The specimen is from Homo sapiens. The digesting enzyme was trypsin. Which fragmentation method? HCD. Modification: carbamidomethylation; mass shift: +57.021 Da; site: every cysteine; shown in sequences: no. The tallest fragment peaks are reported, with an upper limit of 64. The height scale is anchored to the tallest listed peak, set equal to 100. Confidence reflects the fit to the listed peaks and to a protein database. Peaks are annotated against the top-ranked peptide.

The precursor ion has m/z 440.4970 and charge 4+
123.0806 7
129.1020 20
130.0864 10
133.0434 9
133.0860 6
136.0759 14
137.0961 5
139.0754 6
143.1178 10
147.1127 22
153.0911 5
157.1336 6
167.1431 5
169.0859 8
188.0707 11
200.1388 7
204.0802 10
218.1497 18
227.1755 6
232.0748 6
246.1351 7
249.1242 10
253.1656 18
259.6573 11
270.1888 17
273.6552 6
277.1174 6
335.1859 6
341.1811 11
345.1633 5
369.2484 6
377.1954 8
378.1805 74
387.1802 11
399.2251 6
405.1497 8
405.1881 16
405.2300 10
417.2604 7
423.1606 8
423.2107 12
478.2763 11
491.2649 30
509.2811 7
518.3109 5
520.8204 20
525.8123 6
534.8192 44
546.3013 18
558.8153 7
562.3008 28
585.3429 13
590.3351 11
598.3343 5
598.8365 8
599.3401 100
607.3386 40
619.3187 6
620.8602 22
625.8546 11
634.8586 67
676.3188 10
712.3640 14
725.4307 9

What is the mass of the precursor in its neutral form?
1757.959 Da; that is (m/z − 1.00728) times 4.

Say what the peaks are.
ion	m/z
y1-H2O	129.1020
y1-NH3	130.0864
imm(C(cam))	133.0434
y1	147.1127
y2-H2O	200.1388
int CA-CO	204.0802
y2	218.1497
int CA	232.0748
y4²⁺	246.1351
int FE-CO	249.1242
b2-NH3	253.1656
b2	270.1888
b4²⁺	273.6552
int FE	277.1174
y3	378.1805
y11³⁺	405.2300
b3	417.2604
b8²⁺	478.2763
y4	491.2649
y9²⁺	509.2811
a4	518.3109
b9-H2O²⁺	525.8123
b9²⁺	534.8192
b4	546.3013
y10²⁺	558.8153
y5	562.3008
b10-H2O²⁺	590.3351
y11-H2O²⁺	598.3343
b10²⁺	599.3401
y11²⁺	607.3386
b11-H2O²⁺	625.8546
b11²⁺	634.8586

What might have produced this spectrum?
LRFEPVRGLEAICAK
Confidence: high

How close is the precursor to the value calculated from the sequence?
The error is -1.2 ppm, given a calculated m/z of 440.4975.

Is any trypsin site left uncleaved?
Missed sites: 2, after R2 and R7.

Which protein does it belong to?
Delta(24)-sterol reductase (DHCR24, Q15392), residues 240 to 254.